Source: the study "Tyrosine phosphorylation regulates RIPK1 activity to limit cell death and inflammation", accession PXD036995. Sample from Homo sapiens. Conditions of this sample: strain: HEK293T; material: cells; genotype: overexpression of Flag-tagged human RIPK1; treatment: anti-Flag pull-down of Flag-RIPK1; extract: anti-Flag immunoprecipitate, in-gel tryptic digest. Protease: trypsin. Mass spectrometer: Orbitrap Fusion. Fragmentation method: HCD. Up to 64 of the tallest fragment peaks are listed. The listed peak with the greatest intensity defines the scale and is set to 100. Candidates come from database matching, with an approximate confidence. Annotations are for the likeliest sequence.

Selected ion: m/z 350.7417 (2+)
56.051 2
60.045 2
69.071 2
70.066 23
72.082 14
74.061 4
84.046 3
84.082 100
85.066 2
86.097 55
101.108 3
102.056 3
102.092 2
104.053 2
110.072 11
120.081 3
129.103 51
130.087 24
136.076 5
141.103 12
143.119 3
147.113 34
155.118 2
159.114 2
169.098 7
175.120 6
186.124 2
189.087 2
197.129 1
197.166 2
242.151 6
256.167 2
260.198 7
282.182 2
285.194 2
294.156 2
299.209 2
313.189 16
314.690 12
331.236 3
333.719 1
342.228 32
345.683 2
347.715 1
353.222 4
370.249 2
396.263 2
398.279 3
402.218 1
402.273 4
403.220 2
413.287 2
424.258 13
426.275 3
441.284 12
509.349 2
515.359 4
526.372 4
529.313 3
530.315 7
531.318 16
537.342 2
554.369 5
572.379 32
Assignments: y(1) +K (147.11), y(2) +I (260.20), y(3) +A (331.24), y(4) +A (402.27), y(5) +L (515.36), y(6) +G (572.38), b(2) +KG (186.12), b(3) +L (299.21), b(4) +A (370.25), b(5) +A (441.28), b(6) +I (554.37), y(1)-H2O (129.10), y(1)-NH3 (130.09), b(2)-NH3 (169.10), b(3)-NH3 (282.18), b(4)-NH3 (353.22), b(5)-NH3 (424.26), b(6)-NH3 (537.34), a(1) (101.11), a(5) (413.29), a(6) (526.37), prec-NH3^2 (342.23), int(GLA) (242.15), int(LAA) (256.17), int(GLAA) (313.19), imm. K-NH3 (84.08), imm. L/I (86.10)
Best match: KGLAAIK, very strong
Mods: none; Formula: C32H61N9O8; Precursor mass error: +6.5 ppm; Protein: Trifunctional purine biosynthetic protein adenosine-3 (GART, P22102); Location: 405-411; Taxon: Homo sapiens; Precursor neutral mass: 699.469 Da